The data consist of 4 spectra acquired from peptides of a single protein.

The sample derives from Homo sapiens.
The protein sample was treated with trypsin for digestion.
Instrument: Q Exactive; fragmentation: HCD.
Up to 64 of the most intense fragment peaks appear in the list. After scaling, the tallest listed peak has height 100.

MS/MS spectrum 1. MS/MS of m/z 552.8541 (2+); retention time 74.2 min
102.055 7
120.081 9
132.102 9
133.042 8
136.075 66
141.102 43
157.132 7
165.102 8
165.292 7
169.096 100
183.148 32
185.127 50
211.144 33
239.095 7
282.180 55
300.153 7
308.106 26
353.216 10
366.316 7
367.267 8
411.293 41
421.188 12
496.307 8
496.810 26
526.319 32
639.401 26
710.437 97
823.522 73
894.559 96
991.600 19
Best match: LPAIALDLLR[+10.0083]
How sure: very strong
Alternatives: -
Assigned peaks:
102.055 7 none
120.081 9 none
132.102 9 none
133.042 8 none
136.075 66 none
141.102 43 int. PA-CO
157.132 7 none
165.102 8 none
165.292 7 none
169.096 100 int. PA
183.148 32 a2
185.127 50 y1
211.144 33 b2
239.095 7 none
282.180 55 b3
300.153 7 int. ALD
308.106 26 none
353.216 10 int. PAIA
366.316 7 none
367.267 8 none
411.293 41 y3
421.188 12 none
496.307 8 y9²⁺
496.810 26 none
526.319 32 y4
639.401 26 y5
710.437 97 y6
823.522 73 y7
894.559 96 y8
991.600 19 y9

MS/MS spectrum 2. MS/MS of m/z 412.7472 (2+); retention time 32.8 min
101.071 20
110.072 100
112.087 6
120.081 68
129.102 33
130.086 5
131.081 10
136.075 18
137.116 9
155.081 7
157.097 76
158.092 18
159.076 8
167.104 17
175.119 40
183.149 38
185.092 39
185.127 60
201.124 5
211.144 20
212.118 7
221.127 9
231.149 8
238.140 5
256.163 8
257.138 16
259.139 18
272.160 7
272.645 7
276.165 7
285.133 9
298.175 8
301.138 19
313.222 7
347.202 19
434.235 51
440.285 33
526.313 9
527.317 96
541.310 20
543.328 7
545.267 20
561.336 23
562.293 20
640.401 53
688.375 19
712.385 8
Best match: SPLSALAR[+10.0083]
How sure: very strong
Alternatives: -
Assigned peaks:
101.071 20 none
110.072 100 none
112.087 6 none
120.081 68 none
129.102 33 none
130.086 5 none
131.081 10 none
136.075 18 none
137.116 9 none
155.081 7 none
157.097 76 a2
158.092 18 none
159.076 8 none
167.104 17 none
175.119 40 none
183.149 38 none
185.092 39 b2
185.127 60 y1
201.124 5 none
211.144 20 none
212.118 7 none
221.127 9 none
231.149 8 none
238.140 5 none
256.163 8 y2
257.138 16 none
259.139 18 none
272.160 7 int. LSA
272.645 7 none
276.165 7 none
285.133 9 none
298.175 8 b3
301.138 19 none
313.222 7 none
347.202 19 none
434.235 51 none
440.285 33 y4
526.313 9 none
527.317 96 y5
541.310 20 none
543.328 7 none
545.267 20 none
561.336 23 none
562.293 20 none
640.401 53 y6
688.375 19 none
712.385 8 none

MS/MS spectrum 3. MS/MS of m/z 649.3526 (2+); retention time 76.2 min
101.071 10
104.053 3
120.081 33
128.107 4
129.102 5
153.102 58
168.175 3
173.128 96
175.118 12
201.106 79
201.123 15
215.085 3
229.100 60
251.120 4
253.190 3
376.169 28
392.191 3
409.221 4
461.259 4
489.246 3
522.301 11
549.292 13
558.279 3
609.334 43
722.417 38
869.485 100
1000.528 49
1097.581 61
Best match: TVPMFLSLFSR
How sure: very strong
Alternatives: -
Assigned peaks:
101.071 10 none
104.053 3 imm M
120.081 33 imm F
128.107 4 none
129.102 5 none
153.102 58 none
168.175 3 none
173.128 96 a2
175.118 12 y1
201.106 79 int. PM-CO
201.123 15 b2
215.085 3 none
229.100 60 int. PM
251.120 4 none
253.190 3 none
376.169 28 int. PMF
392.191 3 y3-NH3
409.221 4 y3
461.259 4 none
489.246 3 none
522.301 11 y4
549.292 13 y9²⁺
558.279 3 none
609.334 43 y5
722.417 38 y6
869.485 100 y7
1000.528 49 y8
1097.581 61 y9

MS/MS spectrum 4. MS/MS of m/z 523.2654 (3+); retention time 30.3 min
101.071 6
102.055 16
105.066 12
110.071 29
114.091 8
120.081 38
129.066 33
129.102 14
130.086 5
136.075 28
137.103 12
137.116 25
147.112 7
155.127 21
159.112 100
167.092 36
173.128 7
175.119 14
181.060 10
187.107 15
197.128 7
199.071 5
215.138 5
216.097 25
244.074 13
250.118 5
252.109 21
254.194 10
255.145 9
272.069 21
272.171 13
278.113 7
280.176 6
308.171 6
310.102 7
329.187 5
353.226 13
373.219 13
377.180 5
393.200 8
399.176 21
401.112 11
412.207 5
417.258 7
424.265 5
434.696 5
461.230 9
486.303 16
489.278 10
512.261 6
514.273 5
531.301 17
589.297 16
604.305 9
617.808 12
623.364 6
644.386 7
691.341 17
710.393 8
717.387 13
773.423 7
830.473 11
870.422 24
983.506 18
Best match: SVFGH[+57.0215]IC[+57.0215]SHLTPR
How sure: strong
Alternatives: -
Assigned peaks:
101.071 6 none
102.055 16 none
105.066 12 none
110.071 29 imm H
114.091 8 none
120.081 38 imm F
129.066 33 none
129.102 14 none
130.086 5 none
136.075 28 none
137.103 12 none
137.116 25 none
147.112 7 none
155.127 21 none
159.112 100 a2
167.092 36 none
173.128 7 none
175.119 14 y1
181.060 10 none
187.107 15 b2
197.128 7 none
199.071 5 none
215.138 5 none
216.097 25 none
244.074 13 none
250.118 5 none
252.109 21 none
254.194 10 none
255.145 9 y2-NH3
272.069 21 none
272.171 13 y2
278.113 7 none
280.176 6 none
308.171 6 none
310.102 7 none
329.187 5 none
353.226 13 none
373.219 13 y3
377.180 5 none
393.200 8 none
399.176 21 int. FGH[+57.0215]
401.112 11 none
412.207 5 y10³⁺
417.258 7 none
424.265 5 none
434.696 5 none
461.230 9 y11³⁺
486.303 16 y4
489.278 10 none
512.261 6 int. FGH[+57.0215]I
514.273 5 none
531.301 17 none
589.297 16 y9²⁺
604.305 9 none
617.808 12 y10²⁺
623.364 6 y5
644.386 7 none
691.341 17 y11²⁺
710.393 8 y6
717.387 13 none
773.423 7 none
830.473 11 none
870.422 24 y7
983.506 18 y8

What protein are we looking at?
Myb-binding protein 1A (MYBBP1A, Q9BQG0).

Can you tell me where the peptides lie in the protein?
LPAIALDLLR (264-273), SVFGHICSHLTPR (672-684), TVPMFLSLFSR (994-1004), SPLSALAR (1290-1297).

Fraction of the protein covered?
Out of 1328 residues, 42; that is 3%.